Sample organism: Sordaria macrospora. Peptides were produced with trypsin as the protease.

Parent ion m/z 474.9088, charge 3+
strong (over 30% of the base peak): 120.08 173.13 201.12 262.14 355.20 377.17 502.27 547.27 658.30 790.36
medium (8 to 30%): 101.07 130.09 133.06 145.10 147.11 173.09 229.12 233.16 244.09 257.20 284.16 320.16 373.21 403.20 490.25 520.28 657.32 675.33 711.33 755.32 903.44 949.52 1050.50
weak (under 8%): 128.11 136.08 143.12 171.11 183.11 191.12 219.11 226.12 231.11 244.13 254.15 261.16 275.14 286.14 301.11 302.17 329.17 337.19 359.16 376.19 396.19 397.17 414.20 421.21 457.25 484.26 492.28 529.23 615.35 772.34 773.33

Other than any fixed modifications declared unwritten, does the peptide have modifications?
No reportable modification.

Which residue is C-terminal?
Lysine, written K.

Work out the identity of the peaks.
120.08 = immonium F; 130.09 = y1-NH3; 143.12 = int(GL-CO); 145.10 = int(TA-CO); 147.11 = y1; 171.11 = int(GL); 173.09 = int(TA); 173.13 = a2; 183.11 = b2-H2O; 191.12 = int(AF-CO); 201.12 = b2; 219.11 = int(AF); 229.12 = int(ID); 233.16 = int(FI-CO); 244.09 = int(DQ); 244.13 = y2-H2O; 261.16 = int(FI); 262.14 = y2; 284.16 = b3-H2O; 286.14 = int(GLD); 301.11 = int(DQG); 302.17 = b3; 320.16 = int(TAF); 329.17 = y6-H2O++; 355.20 = b4-H2O; 359.16 = y3-H2O; 373.21 = b4; 376.19 = int(FID); 377.17 = y3; 414.20 = int(IDQG); 490.25 = y4; 492.28 = a5; 502.27 = b5-H2O; 520.28 = b5; 547.27 = y5; 615.35 = b6-H2O; 657.32 = y6-H2O; 658.30 = y6-NH3; 675.33 = y6; 772.34 = y7-H2O; 773.33 = y7-NH3; 790.36 = y7; 903.44 = y8

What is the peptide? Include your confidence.
TVTAFIDQGLDDK
Confidence: very strong, 99%

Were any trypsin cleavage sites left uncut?
None were missed.

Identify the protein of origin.
uracil phosphoribosyltransferase (SMACR_07016, A0A8S8ZFL1), residues 215 to 227.

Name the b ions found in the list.
b2, b3, b4 and b5.

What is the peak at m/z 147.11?
At m/z 147.11 the ion is y1, which denotes the last residue (K), charge 1+.